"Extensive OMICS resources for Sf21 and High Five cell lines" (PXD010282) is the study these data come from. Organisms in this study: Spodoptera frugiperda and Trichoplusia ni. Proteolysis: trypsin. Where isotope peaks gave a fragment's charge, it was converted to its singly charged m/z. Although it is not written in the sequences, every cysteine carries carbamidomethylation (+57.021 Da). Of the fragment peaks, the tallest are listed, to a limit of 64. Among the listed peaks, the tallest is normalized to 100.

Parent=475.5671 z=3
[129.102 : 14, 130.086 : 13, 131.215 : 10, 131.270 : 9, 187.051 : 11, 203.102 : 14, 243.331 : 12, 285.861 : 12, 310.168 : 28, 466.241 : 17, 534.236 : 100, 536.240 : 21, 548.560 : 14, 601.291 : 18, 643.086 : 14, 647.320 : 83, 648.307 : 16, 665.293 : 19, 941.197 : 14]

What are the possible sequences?
TRM(ox)ELLENQM(ox)K
Match probability: 0.99

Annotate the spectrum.
y1-H2O+ (129.102) | y1-NH3+ (130.086) | b3++ (203.102) | b4+ (534.236) | b5+ (647.320) | y5+ (665.293)